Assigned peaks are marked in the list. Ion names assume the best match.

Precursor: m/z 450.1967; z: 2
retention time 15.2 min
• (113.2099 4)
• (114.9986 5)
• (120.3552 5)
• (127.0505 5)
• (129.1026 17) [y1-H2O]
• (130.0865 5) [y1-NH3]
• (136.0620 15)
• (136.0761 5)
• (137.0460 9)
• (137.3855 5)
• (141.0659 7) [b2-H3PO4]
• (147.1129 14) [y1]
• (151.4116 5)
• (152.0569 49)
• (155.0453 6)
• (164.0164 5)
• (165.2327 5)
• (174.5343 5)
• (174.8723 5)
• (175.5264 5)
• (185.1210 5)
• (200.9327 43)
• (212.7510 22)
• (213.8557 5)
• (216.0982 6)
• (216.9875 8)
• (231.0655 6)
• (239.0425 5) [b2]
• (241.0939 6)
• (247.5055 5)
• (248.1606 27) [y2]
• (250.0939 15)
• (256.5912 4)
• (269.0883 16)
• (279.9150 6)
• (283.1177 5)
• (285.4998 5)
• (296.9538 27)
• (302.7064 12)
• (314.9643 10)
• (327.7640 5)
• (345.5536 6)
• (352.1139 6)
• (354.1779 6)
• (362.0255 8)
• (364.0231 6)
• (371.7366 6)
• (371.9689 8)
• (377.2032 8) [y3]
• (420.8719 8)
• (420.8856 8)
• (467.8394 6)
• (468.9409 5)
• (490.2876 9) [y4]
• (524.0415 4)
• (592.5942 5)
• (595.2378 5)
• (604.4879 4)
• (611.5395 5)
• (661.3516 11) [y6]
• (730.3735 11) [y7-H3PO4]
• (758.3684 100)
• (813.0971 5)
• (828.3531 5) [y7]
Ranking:
1. AS(ph)GNLETK [99%]
Modified residues: phosphorylation on S2 | Mass error: -1.0 ppm | Matched intensity: 18% | Measured neutral mass: 898.379 Da | Order taken from the database: G3-N4

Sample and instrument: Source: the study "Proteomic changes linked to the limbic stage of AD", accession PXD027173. Sampled organism(s): Homo sapiens. The sample: material: brain tissue, CA1 field of hippocampus; clinical group: Alzheimer's disease (Braak stage III-IV); extract: Fe(III)-IMAC phosphopeptide enrichment. Proteins were cut into peptides with trypsin. The mass spectrometer used was Q Exactive HF, with HCD as the fragmentation method.